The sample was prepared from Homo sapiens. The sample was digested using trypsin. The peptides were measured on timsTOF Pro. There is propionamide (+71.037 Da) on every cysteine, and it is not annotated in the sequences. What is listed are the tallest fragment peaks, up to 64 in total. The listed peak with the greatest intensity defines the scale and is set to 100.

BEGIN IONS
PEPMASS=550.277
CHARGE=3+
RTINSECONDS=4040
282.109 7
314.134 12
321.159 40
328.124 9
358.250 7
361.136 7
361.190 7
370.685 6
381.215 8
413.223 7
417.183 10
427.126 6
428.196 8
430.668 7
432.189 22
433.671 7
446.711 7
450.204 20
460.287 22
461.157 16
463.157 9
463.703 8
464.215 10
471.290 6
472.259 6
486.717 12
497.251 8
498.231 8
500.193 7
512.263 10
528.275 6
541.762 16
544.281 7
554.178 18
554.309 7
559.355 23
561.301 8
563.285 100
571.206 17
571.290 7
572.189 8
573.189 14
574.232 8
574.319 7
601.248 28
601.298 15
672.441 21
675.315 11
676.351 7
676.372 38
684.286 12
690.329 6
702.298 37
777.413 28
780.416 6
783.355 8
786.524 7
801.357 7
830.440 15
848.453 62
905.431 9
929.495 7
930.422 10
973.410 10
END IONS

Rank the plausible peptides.
LQDEDTVATLLECK
Confidence: 0.99

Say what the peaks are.
mz,ion
563.285,y4
848.453,y7
321.159,y2
676.372,y5
702.298,b6
601.248,b5
777.413,y6
432.189,y3-18
450.204,y3
830.440,y7-18
684.286,b6-18
417.183,internal LEC
783.355,b7-18
801.357,b7
929.495,y8-18
544.281,parent-18^3+

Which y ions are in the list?
y2, y3, y4, y5, y6 and y7.